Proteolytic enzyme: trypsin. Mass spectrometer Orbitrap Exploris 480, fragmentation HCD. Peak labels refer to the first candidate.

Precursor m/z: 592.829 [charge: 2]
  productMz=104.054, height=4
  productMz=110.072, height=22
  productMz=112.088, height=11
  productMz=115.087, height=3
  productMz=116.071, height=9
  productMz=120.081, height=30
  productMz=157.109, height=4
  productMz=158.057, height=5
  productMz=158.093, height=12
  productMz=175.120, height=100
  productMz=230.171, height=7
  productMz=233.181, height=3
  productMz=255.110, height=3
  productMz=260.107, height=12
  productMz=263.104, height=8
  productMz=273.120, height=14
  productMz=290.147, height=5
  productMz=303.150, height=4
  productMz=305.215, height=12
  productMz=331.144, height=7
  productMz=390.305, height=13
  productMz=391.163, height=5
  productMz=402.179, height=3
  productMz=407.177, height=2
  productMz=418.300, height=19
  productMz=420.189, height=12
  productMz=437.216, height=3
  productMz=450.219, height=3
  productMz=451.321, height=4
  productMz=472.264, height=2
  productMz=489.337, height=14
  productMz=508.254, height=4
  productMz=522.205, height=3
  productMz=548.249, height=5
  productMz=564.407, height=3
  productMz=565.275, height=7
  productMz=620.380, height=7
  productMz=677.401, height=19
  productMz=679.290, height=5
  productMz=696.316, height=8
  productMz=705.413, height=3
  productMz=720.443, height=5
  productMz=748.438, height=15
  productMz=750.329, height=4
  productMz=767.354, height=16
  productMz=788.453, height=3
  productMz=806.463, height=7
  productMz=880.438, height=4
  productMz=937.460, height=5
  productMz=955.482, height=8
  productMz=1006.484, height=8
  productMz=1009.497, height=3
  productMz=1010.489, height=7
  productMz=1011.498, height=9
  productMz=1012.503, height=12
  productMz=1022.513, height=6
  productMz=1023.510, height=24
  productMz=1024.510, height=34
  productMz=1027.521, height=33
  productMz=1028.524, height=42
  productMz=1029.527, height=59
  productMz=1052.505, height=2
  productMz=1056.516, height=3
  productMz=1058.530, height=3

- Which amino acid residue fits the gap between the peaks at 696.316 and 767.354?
  Between the peaks lies a gap of 71.038, matching alanine (A), for which the residue mass is 71.037.

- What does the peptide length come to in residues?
  8 residues long.

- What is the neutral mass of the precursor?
  It comes to 1183.643 Da, via (m/z − 1.00728) × 2.

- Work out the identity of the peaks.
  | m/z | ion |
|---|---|
| 175.120 | y1 +R |
| 290.147 | y2 +D |
| 437.216 | y3 +F |
| 508.254 | y4 +A |
| 565.275 | y5 +G |
| 696.316 | y6 +M |
| 767.354 | y7 +A |
| 418.300 | b1 +[TMTpro]-I |
| 489.337 | b2 +A |
| 620.380 | b3 +M |
| 677.401 | b4 +G |
| 748.438 | b5 +A |
| 157.109 | y1-18 |
| 158.093 | y1-17 |
| 273.120 | y2-17 |
| 420.189 | y3-17 |
| 548.249 | y5-17 |
| 679.290 | y6-17 |
| 750.329 | y7-17 |
| 390.305 | a1 |
| 720.443 | a5 |
| 260.107 | int(AMG) |
| 263.104 | int(FD) |
| 331.144 | int(AMGA) |
| 391.163 | int(GAFD) |
| 407.177 | int(MGAF) |
| 104.054 | immonium M |
| 112.088 | immonium R-17 |
| 120.081 | immonium F |
| 305.215 | tag ion |

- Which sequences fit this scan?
  [TMTpro]-IAMGAFDR
Confidence in the match: 99%

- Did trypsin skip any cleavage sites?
  No site was missed.

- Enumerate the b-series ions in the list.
  b1, b2, b3, b4 and b5.